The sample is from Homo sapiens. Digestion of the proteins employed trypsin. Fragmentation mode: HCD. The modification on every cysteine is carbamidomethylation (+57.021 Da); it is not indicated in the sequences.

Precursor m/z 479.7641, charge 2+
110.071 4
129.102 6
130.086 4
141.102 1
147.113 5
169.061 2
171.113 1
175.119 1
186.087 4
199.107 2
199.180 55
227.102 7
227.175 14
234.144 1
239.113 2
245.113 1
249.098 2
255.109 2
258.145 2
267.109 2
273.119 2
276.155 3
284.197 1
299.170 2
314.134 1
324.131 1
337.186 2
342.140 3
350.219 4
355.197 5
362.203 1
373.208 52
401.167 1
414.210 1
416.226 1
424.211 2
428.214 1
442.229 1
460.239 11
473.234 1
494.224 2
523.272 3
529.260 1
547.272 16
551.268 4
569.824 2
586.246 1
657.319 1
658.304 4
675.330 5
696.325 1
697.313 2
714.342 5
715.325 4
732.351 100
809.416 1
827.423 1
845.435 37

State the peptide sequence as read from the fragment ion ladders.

Charge 2+ and m/z 479.7641 put the neutral mass of the precursor at 957.514 Da.

The y series is read from the C-terminus and starts from water plus a proton (19.018):
y1 147.113: +128.095 = K
y2 276.155: +129.042 = E
y3 373.208: +97.053 = P
y4 460.239: +87.031 = S
y5 547.272: +87.033 = S
y6 675.330: +128.058 = Q
y7 732.351: +57.021 = G
y8 845.435: +113.084 = L/I
Difference between MH+ and the last y ion: 113.09 = L/I

In the b series, reading runs from the N-terminus and begins at a proton (1.007):
b2 227.175: +226.168 = possibly L/I + L/I
b3 284.197: +57.022 = G

With a calculated mass of 957.513 Da, ILGQSSPEK is the matched peptide. The mass differences alone cannot distinguish L from I.

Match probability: 99%
Annotated peaks: {"129.10": "y1-H2O", "130.09": "y1-NH3", "147.11": "y1", "171.11": "internal LG", "186.09": "internal GQ", "199.11": "internal PE-CO", "199.18": "a2", "227.10": "internal PE", "227.18": "b2", "255.11": "internal GQS-H2O", "258.15": "y2-H2O", "273.12": "internal GQS", "276.16": "y2", "284.20": "b3", "299.17": "internal LGQ", "314.13": "internal SPE", "355.20": "y3-H2O", "373.21": "y3", "401.17": "internal SSPE", "442.23": "y4-H2O", "460.24": "y4", "529.26": "y5-H2O", "547.27": "y5", "657.32": "y6-H2O", "658.30": "y6-NH3", "675.33": "y6", "714.34": "y7-H2O", "715.33": "y7-NH3", "732.35": "y7", "827.42": "y8-H2O", "845.44": "y8"}